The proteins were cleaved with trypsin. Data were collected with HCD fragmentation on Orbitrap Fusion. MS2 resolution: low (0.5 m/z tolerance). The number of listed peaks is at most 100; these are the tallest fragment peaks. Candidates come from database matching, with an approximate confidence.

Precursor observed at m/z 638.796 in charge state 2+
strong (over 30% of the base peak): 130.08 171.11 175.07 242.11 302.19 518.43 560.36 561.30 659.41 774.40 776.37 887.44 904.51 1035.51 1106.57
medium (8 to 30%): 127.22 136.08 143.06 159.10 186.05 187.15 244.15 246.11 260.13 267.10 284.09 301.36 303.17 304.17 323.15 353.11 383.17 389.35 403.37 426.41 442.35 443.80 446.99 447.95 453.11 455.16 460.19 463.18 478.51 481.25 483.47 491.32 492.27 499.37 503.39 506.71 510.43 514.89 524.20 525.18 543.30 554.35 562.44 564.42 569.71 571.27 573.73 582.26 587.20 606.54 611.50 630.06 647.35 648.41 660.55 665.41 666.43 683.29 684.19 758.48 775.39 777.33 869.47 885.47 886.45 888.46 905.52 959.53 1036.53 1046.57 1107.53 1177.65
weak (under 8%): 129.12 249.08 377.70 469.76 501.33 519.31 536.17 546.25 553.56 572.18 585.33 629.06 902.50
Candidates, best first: {"VAAMQEEDVER": "99%"}
Mods: none | Calculated monoisotopic mass: 1275.5765 Da | Share of listed intensity explained: 35% | Measured neutral mass: 1275.577 Da | Order taken from the database: E7-D8
What each peak is: 175.07 = y1; 304.17 = y2; 403.37 = y3; 647.35 = y5; 776.37 = y6; 904.51 = y7; 1035.51 = y8; 1106.57 = y9; 1177.65 = y10; 171.11 = b2; 242.11 = b3; 501.33 = b5; 886.45 = y7-H2O; 887.44 = y7-NH3; 518.43 = y4 or y8^2; 630.06 = parent-H2O^2; 648.41 = y5 13C; 777.33 = y6 13C; 888.46 = y7-NH3 13C; 905.52 = y7 13C; 1036.53 = y8 13C; 1107.53 = y9 13C